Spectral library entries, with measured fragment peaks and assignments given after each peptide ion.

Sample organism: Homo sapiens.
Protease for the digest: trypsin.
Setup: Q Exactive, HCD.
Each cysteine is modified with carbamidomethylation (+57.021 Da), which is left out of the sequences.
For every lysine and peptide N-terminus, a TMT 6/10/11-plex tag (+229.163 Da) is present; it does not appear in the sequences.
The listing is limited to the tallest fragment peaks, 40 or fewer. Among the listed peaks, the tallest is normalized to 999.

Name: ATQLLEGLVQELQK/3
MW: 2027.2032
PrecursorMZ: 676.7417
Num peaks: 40
211.11 27
228.13 81 internal VQ
230.11 30 internal TQ
230.17 283 intact tag
240.10 29 internal QE-H2O
241.08 62
243.13 36 internal LE
258.11 105 internal QE
300.16 72 internal LEG
301.21 53 b(1)
309.21 26 y(3) 2+
322.20 157
357.18 37 internal VQE
371.19 32 internal QEL
376.28 639 y(1)
378.74 199
402.26 33 b(2)
428.76 62 y(5)-H2O 2+
443.27 109
471.78 127
487.31 123 y(2)-NH3
504.33 573 y(2)
530.31 410 b(3)
615.41 106 a(4)
617.42 435 y(3)
642.40 31
643.40 874 b(4)
728.50 27
746.46 253 y(4)
756.48 361 b(5)
856.51 33 y(5)-H2O
857.49 157 y(5)-NH3
874.52 245 y(5)
885.52 229 b(6)
941.54 58
942.55 999 b(7)
973.59 69 y(6)
1027.63 110 a(8)
1055.63 300 b(8)
1154.70 67 b(9)
Chance of being right: 0.99